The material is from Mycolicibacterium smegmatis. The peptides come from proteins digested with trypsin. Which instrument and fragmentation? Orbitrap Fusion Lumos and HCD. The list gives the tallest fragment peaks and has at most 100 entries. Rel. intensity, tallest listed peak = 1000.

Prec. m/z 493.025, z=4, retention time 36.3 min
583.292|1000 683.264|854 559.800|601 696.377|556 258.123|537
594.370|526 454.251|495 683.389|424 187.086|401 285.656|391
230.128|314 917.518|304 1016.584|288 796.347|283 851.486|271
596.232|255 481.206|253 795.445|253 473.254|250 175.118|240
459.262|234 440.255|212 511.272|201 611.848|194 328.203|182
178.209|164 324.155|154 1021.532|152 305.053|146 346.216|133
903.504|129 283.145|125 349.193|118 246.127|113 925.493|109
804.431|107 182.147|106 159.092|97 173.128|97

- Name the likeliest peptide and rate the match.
  AWLQRPVPPEVIEAAHR
Assignment confidence: 0.99
Runners-up: none found

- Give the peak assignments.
  * 159.092 = immonium W
* 175.118 = y1
* 230.128 = a2
* 258.123 = b2
* 283.145 = y5-H2O++
* 324.155 = int. PPE
* 454.251 = y4
* 511.272 = y9++
* 559.800 = y10++
* 583.292 = y5
* 696.377 = y6
* 795.445 = y7
* 851.486 = b7
* 1021.532 = y9
Probable second peptide in the scan: C[+57.0215]LKAPILSDSSC[+57.0215]K (3+, m/z 493.58): b4 473.254, y4 481.206, y5 596.232, y6 683.264, b6 683.389, y7 796.347